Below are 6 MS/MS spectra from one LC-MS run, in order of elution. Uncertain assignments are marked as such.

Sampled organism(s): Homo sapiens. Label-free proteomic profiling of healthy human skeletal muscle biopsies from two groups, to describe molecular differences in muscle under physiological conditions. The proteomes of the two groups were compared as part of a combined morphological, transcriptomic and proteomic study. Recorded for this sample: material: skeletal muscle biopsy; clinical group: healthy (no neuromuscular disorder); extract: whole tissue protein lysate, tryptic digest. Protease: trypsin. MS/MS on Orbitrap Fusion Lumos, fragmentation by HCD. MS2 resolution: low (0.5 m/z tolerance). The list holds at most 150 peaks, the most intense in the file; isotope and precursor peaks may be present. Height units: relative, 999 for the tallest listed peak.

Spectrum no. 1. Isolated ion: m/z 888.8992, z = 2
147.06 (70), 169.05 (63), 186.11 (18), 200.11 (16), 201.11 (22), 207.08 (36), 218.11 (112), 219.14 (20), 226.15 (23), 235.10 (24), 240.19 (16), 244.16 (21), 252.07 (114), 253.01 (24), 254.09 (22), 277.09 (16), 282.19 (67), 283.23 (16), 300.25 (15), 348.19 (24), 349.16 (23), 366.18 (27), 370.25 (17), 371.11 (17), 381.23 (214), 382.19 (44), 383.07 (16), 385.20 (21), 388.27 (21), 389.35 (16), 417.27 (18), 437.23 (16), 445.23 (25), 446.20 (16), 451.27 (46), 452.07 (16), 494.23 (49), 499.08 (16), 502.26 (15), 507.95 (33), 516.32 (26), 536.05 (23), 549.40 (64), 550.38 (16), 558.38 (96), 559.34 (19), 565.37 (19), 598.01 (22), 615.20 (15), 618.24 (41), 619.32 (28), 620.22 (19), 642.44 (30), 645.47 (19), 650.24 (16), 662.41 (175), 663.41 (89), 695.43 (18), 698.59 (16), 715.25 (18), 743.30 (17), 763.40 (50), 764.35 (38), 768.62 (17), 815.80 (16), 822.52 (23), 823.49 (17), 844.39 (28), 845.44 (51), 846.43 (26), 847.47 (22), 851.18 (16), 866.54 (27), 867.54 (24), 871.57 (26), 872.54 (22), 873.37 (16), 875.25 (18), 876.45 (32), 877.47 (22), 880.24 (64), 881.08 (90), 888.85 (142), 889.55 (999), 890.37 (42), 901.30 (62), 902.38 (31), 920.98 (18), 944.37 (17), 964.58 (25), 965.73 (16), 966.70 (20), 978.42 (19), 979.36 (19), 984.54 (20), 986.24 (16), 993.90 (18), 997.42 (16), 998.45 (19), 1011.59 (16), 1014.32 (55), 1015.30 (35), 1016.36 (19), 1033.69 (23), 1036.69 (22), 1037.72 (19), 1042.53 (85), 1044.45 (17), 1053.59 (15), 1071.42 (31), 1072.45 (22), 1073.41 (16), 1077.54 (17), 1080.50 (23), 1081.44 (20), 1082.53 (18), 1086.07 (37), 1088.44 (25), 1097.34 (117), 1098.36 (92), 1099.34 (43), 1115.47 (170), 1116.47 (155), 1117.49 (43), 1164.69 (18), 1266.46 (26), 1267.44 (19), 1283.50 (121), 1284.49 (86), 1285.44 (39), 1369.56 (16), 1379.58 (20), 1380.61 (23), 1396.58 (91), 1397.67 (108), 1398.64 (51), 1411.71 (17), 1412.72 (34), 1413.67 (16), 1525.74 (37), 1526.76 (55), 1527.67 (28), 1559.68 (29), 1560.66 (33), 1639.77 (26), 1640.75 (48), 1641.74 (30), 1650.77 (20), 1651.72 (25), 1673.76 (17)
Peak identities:
147.06  y1
200.11  y2-H2O
201.11  y2-NH3
218.11  y2
235.10  b2-NH3
252.07  b2
348.19  b3-H2O
366.18  b3
381.23  y3
382.19  y3 13C
494.23  y4
558.38  b10²⁺
565.37  y5
662.41  y6
663.41  y6 13C
763.40  y7
815.80  b15²⁺
876.45  y8
877.47  y8 13C
901.30  b8
902.38  b8 13C
997.42  b9-NH3
1014.32  b9
1015.30  b9 13C
1097.34  b10-H2O
1115.47  b10
1266.46  b12-NH3
1267.44  b12-NH3 13C
1283.50  b12
1284.49  b12 13C
1379.58  b13-NH3
1396.58  b13
1411.71  y13
1525.74  y14
1559.68  b14
1560.66  b14 13C
1639.77  y15
Best match: HNNCM[+15.9949]AE[-18.0106]CLTPAIYAK (30%); something else (70%)

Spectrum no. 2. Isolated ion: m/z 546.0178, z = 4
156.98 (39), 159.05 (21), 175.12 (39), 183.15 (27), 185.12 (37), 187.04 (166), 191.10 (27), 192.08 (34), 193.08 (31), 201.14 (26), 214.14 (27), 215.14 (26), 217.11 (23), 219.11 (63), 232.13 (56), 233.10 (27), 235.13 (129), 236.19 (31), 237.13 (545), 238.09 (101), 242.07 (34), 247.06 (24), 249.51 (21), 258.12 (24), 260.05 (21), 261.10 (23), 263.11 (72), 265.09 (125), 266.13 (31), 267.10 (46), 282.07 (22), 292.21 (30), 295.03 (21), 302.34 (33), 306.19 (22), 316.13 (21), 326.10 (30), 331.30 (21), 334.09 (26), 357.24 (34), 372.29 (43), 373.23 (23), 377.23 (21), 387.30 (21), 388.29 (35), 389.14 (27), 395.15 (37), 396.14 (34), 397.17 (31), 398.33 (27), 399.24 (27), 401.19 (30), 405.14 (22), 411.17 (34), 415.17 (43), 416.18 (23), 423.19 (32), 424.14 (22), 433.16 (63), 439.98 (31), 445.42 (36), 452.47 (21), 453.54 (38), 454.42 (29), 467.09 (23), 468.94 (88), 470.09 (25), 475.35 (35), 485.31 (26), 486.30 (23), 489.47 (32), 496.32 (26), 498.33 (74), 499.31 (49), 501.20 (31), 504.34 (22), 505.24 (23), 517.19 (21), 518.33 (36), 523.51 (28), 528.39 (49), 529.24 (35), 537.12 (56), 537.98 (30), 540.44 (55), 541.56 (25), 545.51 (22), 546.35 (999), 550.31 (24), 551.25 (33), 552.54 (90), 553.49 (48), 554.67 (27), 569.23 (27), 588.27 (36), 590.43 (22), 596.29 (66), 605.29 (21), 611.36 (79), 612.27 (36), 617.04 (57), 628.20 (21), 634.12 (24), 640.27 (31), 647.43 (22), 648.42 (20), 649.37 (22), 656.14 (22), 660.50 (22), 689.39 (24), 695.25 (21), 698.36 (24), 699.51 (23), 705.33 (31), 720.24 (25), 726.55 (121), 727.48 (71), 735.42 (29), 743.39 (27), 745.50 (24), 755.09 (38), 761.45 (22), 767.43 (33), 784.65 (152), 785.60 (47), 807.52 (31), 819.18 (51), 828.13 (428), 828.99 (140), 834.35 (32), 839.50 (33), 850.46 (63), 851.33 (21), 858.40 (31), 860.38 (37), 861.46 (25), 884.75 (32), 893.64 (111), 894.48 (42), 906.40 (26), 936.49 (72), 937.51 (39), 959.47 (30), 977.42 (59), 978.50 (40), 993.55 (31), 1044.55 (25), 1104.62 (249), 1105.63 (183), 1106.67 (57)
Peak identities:
175.12  y1
237.13  a2
265.09  b2
468.94  y8²⁺
498.33  y4
552.54  y15³⁺ or y10²⁺
611.36  y5
612.27  y5 13C
617.04  y11²⁺
726.55  y6 or y13²⁺
784.65  y14²⁺
828.13  y15²⁺
839.50  y7
893.64  y16²⁺
936.49  y8
937.51  y8 13C
1104.62  y10
1105.63  y10 13C
Best match: TYMMSN[Deamidated]GYKPAPLDLSHVR (65%); something else (35%)

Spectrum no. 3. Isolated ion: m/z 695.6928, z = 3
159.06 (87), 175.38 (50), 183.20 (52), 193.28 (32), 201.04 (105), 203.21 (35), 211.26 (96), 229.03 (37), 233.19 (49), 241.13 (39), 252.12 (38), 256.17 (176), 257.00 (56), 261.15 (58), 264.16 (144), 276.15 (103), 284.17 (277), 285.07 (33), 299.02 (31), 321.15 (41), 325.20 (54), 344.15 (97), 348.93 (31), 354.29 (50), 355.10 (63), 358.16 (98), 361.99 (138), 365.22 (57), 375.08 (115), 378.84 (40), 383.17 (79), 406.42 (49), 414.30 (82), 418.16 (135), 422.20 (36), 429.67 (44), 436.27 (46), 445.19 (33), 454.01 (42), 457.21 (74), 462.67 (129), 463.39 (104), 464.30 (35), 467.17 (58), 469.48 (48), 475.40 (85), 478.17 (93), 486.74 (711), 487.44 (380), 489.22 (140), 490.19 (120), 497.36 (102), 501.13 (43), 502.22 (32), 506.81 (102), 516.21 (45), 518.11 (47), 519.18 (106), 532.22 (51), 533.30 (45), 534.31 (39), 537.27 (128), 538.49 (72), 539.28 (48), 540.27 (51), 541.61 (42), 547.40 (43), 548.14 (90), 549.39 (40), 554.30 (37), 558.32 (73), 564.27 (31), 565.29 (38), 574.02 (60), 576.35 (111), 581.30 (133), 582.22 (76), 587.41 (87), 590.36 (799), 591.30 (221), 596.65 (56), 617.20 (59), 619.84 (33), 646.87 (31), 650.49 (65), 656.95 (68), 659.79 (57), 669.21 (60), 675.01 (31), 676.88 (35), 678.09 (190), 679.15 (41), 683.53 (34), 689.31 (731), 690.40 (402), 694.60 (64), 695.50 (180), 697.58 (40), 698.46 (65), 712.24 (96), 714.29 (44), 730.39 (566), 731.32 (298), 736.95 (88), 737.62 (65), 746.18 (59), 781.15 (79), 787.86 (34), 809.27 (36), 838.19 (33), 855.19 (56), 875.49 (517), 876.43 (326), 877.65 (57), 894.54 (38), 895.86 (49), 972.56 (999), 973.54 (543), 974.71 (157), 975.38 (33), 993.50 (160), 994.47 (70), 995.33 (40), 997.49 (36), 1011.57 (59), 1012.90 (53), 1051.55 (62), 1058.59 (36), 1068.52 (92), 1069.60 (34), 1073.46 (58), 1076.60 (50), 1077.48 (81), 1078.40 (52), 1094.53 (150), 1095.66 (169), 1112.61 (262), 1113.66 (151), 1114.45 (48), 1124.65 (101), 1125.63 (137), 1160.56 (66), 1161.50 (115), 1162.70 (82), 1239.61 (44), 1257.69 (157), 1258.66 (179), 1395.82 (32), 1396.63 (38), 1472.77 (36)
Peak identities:
159.06  imm. W
183.20  a2
211.26  b2
276.15  y2
358.16  y3-NH3
462.67  b9²⁺
475.40  b4
486.74  y8²⁺
489.22  y4
497.36  b10-H2O²⁺
537.27  y9²⁺
558.32  b5-H2O
576.35  b5
581.30  y10²⁺
590.36  y5
591.30  y5 13C
678.09  y12²⁺
730.39  b7
731.32  b7 13C
875.49  y7
876.43  y7 13C
972.56  y8
973.54  y8 13C
993.50  b10-H2O
994.47  b10-H2O 13C
1011.57  b10
1112.61  b11
1113.66  b11 13C
1160.56  y10
1257.69  y11
1395.82  b13
Best match: LPYTTPGPPSTPWVTNVTR selected as M+1 (30%); LPYTTPGPPSTPWVTN[Deamidated]VTR (20%); something else (50%)

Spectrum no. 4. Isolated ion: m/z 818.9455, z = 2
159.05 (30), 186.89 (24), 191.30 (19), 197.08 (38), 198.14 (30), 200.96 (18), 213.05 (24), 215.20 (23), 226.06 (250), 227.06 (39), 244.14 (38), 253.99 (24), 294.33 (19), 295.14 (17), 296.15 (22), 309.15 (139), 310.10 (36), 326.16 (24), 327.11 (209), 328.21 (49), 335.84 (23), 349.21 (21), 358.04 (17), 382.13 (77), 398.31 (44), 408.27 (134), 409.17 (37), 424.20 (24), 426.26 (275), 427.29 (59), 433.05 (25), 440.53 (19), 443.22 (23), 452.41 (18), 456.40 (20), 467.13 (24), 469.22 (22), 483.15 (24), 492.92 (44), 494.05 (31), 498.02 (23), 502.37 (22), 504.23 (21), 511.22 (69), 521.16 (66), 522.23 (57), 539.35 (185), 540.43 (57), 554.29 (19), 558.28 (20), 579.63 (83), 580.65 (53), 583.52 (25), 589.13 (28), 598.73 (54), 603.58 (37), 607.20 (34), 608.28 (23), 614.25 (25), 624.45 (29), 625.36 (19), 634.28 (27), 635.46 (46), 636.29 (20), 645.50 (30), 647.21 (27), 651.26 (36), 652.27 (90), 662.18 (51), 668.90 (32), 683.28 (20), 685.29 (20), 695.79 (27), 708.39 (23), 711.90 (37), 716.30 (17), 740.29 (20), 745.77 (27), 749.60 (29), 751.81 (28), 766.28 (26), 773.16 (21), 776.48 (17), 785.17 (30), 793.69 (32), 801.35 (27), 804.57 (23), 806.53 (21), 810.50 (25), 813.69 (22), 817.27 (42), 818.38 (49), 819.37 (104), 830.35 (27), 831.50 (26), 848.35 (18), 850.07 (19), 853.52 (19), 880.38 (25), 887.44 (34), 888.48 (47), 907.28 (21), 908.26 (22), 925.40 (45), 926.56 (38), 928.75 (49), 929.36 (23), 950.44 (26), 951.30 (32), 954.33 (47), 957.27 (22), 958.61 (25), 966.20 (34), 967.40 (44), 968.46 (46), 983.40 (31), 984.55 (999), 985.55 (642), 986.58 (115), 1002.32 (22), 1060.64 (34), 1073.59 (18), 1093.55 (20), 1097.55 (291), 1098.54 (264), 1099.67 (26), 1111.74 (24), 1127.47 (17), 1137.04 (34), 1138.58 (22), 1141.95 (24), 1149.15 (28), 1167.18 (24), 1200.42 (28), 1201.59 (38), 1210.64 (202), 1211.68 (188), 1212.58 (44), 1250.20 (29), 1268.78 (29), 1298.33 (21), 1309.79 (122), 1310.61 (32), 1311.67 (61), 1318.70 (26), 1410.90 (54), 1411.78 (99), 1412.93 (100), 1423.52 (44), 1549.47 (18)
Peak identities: no ion series assigned
Best match: unknown

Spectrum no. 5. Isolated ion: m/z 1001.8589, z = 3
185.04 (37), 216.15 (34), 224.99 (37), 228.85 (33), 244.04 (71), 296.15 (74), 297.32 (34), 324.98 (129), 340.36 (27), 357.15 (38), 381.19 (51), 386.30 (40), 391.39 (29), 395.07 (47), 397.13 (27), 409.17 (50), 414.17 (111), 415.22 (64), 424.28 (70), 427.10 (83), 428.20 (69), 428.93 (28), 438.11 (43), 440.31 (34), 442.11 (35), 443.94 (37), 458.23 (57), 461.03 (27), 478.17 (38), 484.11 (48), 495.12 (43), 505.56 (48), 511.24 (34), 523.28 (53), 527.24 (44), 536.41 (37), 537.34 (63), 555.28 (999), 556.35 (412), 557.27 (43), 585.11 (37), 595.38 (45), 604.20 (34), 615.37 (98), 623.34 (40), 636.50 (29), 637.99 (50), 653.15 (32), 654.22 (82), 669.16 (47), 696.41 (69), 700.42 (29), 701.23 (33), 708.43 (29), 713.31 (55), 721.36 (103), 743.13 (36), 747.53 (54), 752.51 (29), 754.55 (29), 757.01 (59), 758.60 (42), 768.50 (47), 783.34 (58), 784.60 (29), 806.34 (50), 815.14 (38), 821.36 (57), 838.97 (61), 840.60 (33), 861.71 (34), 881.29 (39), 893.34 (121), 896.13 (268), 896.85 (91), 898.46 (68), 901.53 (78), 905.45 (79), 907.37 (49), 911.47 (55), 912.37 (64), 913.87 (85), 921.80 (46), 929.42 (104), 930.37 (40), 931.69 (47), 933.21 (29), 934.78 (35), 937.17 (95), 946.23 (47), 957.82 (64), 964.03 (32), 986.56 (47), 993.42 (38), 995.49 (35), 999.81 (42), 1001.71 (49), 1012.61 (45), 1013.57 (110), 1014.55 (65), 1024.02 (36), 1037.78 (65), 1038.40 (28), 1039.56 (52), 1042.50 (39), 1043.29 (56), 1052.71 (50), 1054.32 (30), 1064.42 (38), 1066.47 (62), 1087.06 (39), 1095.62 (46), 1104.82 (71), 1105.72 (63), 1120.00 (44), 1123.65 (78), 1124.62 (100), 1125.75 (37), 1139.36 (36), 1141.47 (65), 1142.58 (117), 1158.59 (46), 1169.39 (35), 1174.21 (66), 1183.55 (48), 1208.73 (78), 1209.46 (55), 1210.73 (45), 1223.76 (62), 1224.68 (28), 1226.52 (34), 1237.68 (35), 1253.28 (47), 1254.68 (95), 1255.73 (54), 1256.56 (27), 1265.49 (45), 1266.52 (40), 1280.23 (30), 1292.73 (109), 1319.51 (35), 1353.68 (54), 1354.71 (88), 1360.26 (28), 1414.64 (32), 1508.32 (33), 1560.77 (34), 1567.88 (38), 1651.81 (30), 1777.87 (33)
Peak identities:
397.13  b4-NH3
414.17  b4
440.31  y4-H2O
458.23  y4
527.24  b5
537.34  y5-H2O
555.28  y5
556.35  y5 13C
654.22  y6
713.31  b7
898.46  y8
912.37  b9-NH3
929.42  b9
930.37  b9 13C
1013.57  y9
1014.55  y9 13C
1124.62  y10-NH3
1125.75  y10-NH3 13C
1141.47  y10
1226.52  b12
1254.68  y11
1255.73  y11 13C
1353.68  y12
Best match: AVNEIGESEPSLPLNVVIQDDEVPPTIK selected as M+1 (85%); something else (15%)
Backbone bonds with an ion: 13 of 27
Species: Homo sapiens
Residues the ladder does not order: A1-E4, G6-E7, S8-E9, P10-L12, P13-V16, D21-E22, P25-K28

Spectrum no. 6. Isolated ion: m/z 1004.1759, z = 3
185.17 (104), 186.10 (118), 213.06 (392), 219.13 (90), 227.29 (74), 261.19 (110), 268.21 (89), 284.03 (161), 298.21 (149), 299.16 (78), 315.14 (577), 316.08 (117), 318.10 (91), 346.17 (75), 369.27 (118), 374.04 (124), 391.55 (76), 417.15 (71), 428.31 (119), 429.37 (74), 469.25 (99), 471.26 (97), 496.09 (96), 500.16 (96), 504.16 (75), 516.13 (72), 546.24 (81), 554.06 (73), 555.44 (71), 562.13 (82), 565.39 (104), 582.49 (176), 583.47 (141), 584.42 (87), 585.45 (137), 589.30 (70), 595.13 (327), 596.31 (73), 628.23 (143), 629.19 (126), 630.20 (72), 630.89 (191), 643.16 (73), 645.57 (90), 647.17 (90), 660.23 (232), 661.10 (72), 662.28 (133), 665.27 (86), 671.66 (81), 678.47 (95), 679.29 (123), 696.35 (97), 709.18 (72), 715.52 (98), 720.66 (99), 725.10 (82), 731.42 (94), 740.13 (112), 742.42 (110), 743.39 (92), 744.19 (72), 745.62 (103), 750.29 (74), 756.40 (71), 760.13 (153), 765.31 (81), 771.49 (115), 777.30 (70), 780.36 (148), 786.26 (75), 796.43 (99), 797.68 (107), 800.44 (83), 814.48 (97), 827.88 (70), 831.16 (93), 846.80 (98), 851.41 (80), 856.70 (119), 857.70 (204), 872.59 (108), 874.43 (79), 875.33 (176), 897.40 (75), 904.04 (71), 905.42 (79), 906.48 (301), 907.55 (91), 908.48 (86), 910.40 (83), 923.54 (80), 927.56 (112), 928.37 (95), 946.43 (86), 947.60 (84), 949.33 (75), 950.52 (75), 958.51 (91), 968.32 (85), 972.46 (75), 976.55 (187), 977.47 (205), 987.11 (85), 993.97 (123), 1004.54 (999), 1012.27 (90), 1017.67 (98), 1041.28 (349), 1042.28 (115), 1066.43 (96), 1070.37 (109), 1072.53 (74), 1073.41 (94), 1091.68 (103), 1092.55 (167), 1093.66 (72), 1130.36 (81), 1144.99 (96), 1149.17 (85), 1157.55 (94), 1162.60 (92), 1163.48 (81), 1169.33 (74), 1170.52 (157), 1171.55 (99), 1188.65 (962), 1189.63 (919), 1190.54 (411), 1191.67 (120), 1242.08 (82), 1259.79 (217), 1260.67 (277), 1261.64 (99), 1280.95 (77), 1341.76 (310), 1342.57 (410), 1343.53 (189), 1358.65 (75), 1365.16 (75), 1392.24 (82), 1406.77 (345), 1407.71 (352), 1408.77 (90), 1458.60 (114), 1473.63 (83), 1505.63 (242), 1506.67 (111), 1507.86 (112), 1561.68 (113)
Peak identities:
185.17  a2
213.06  b2
298.21  a3 or y3-NH3
315.14  y3
428.31  y4
565.39  b6-NH3
582.49  b6
595.13  y11²⁺
628.23  y6
678.47  b7-NH3
742.42  y7
796.43  b8
905.42  y8
958.51  y9-H2O
976.55  y9
1017.67  b19²⁺
1091.68  y10
1188.65  y11
1259.79  y12
1341.76  b13
1342.57  y25²⁺
1406.77  y13
1407.71  y13 13C
Best match: LVIANALTEDEGDYVFAPDAYNVTLPAK selected as M+1 (45%); LVIANALTEDEGDYVFAPDAYN[Deamidated]VTLPAK (30%); LVIAN[Deamidated]ALTEDEGDYVFAPDAYNVTLPAK (10%); something else (15%)
Species: Homo sapiens